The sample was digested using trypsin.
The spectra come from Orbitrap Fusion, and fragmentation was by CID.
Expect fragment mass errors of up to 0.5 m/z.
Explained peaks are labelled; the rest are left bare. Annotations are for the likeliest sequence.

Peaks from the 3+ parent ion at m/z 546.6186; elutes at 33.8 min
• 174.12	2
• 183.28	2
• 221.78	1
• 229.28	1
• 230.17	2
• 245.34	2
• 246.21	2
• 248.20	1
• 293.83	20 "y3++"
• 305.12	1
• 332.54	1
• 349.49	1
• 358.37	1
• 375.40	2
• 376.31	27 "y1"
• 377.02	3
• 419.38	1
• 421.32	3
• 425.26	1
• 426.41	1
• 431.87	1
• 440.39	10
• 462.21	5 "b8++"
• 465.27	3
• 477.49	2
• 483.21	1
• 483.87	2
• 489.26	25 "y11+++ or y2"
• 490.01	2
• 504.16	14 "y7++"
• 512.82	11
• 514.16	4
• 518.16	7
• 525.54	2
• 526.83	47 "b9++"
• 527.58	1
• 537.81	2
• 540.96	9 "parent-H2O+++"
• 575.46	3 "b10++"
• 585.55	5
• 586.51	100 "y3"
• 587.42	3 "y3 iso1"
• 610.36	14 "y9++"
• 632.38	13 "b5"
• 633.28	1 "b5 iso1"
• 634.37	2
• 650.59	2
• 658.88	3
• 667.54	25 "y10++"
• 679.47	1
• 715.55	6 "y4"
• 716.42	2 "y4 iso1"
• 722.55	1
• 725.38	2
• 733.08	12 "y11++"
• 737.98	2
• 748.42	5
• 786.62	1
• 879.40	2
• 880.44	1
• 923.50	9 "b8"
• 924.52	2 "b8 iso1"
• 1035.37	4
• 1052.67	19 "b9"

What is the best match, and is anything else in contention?
1. [Acetyl]-MMNGRPGHEPLK[TMT6plex] - very high